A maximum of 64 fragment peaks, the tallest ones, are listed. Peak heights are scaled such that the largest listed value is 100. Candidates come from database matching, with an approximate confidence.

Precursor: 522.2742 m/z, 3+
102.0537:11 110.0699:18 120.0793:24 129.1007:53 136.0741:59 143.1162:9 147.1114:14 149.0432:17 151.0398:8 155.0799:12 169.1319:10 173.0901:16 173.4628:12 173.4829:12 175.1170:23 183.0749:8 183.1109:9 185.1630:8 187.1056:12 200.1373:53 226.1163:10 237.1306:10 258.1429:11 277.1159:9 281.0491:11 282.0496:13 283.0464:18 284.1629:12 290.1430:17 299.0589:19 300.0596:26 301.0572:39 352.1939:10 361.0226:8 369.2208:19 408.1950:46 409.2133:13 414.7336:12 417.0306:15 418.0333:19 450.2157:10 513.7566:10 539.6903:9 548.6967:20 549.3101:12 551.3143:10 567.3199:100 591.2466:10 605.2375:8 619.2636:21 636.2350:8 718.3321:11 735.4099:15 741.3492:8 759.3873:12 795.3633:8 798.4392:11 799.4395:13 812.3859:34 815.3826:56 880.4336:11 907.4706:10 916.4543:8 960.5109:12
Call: EAFEKPQPAPTPPR
How sure: high
Chemical formula: C71H109N19O21
Calculated monoisotopic mass: 1563.8045 Da
Mass error: -2.4 ppm
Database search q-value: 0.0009
Neutral mass: 1563.801 Da
Residues the ladder does not order: E1-K5, P6-Q7, P8-A9, P10-T11
Peak labels: {"y1": 175.1170, "y3": 369.2208, "y5": 567.3199, "y5++": 284.1629, "y7": 735.4099, "y9": 960.5109, "y3-NH3": 352.1939, "y5-H2O": 549.3101, "b2-H2O": 183.0749, "b7-H2O": 812.3859, "a1": 102.0537, "a2": 173.0901, "Imm-F": 120.0793}

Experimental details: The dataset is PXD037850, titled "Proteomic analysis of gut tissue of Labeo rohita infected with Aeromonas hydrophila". Taxonomy: Labeo rohita. Sample details: material: intestine tissue; treatment: vehicle (PBS injection); time: 48 hours post infection. Enzyme used for proteolysis: trypsin. Instrument and fragmentation method: Orbitrap Fusion, HCD.